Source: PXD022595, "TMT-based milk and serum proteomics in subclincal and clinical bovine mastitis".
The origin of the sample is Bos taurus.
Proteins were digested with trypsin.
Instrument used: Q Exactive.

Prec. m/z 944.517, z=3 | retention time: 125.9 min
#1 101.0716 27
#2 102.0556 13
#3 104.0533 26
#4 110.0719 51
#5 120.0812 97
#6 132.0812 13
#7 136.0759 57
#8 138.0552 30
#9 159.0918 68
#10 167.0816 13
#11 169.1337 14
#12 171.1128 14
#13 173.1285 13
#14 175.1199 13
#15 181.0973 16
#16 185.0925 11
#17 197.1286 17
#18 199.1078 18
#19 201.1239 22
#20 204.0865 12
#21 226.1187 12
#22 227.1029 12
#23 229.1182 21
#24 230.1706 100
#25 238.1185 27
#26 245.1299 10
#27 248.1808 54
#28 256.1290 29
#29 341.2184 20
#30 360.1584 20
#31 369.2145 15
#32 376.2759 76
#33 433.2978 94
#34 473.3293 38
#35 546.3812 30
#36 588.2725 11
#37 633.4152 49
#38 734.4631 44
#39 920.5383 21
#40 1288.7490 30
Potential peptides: {"LDMLDLSNNLLTTVPTGLWTSLGK[TMT6plex]": "90%"}
PTMs: a TMT 6/10/11-plex tag on K24
Chemical formula: C124[13C]4H212N29[15N]O39S
Backbone bonds with an ion: 10 of 23
Source protein: Leucine rich alpha-2-glycoprotein 1 (LRG1, A0AAA9TBW3)
Residues: 274-297
Measured neutral mass: 2830.529 Da
Order taken from the database: L1-D2, L4-D5, L6-V14, P15-L18
Fragment assignments:
- 104.0533: immonium M
- 159.0918: immonium W
- 169.1337: internal VP-CO
- 171.1128: internal GL
- 181.0973: internal PT-H2O
- 197.1286: internal VP
- 199.1078: internal PT
- 201.1239: a2+
- 229.1182: b2+
- 230.1706: cleaved tag
- 238.1185: internal PTG-H2O
- 245.1299: internal ML
- 256.1290: internal PTG
- 341.2184: internal NLL
- 360.1584: b3+
- 369.2145: internal PTGL
- 376.2759: y1+
- 433.2978: y2+
- 546.3812: y3+
- 588.2725: b5+
- 633.4152: y4+
- 734.4631: y5+
- 920.5383: y6+
- 1288.7490: y10+